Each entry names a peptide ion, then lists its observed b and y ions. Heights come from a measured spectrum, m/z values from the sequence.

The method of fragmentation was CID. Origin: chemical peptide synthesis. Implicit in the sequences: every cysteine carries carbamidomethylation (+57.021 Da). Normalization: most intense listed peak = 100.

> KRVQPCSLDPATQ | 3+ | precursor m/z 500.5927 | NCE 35
[
143.105	1 <b2++>
147.076	8 <y1>
248.124	10 <y2>
285.203	1 <b2>
305.195	1 <b5++>
319.161	1 <y3>
384.272	2 <b3>
385.211	4 <b6++>
416.214	3 <y4>
428.727	3 <b7++>
485.269	7 <b8++>
512.330	2 <b4>
531.241	1 <y5>
542.782	71 <b9++>
591.308	2 <b10++>
609.383	1 <b5>
626.827	46 <b11++>
644.325	1 <y6>
677.351	100 <b12++>
686.338	17 <y12++>
731.357	1 <y7>
769.414	1 <b6>
856.446	1 <b7>
891.388	1 <y8>
969.530	1 <b8>
988.440	1 <y9>
1084.557	1 <b9>
1116.499	1 <y10>
]

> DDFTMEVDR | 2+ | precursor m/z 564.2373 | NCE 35
[
175.119	6 <y1>
231.061	16 <b2>
259.632	1 <y4++>
290.146	25 <y2>
325.152	1 <y5++>
375.676	2 <y6++>
378.130	31 <b3>
389.214	34 <y3>
449.210	47 <y7++>
479.177	61 <b4>
506.724	5 <y8++>
518.257	81 <y4>
610.218	26 <b5>
649.297	98 <y5>
739.260	24 <b6>
750.345	100 <y6>
838.329	21 <b7>
897.413	44 <y7>
953.356	12 <b8>
]

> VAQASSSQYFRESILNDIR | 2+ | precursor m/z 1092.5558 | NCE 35
[
370.208	1 <b4>
403.230	3 <y3>
457.241	1 <b5>
517.273	3 <y4>
544.273	1 <b6>
613.302	5 <b11++>
630.357	6 <y5>
631.305	5 <b7>
713.378	2 <y11++>
743.441	5 <y6>
759.363	1 <b8>
777.407	2 <y12++>
777.881	3 <b14++>
830.473	25 <y7>
834.423	2 <b15++>
891.444	3 <b16++>
907.955	7 <y15++>
922.427	3 <b9>
943.474	11 <y16++>
948.958	3 <b17++>
959.516	9 <y8>
1005.500	1 <b18++>
1007.503	5 <y17++>
1069.495	6 <b10>
1115.617	2 <y9>
1225.596	4 <b11>
1262.685	1 <y10>
1354.639	11 <b12>
1425.749	2 <y11>
1441.671	5 <b13>
1553.807	1 <y12>
1554.755	7 <b14>
1640.839	1 <y13>
1667.839	6 <b15>
1727.871	1 <y14>
1781.882	4 <b16>
1896.909	100 <b17>
]

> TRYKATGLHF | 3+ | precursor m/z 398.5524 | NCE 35
[
152.076	1 <y2++>
166.086	19 <y1>
211.113	1 <b3++>
237.129	1 <y4++>
258.156	4 <b2>
275.161	3 <b4++>
287.653	4 <y5++>
303.145	4 <y2>
310.679	14 <b5++>
323.171	2 <y6++>
361.203	3 <b6++>
387.219	18 <y7++>
389.714	15 <b7++>
416.229	2 <y3>
421.219	3 <b3>
446.256	9 <b8++>
468.751	1 <y8++>
473.251	9 <y4>
514.785	100 <b9++>
546.801	1 <y9++>
549.314	11 <b4>
574.298	10 <y5>
620.352	1 <b5>
645.336	4 <y6>
721.399	1 <b6>
891.505	1 <b8>
]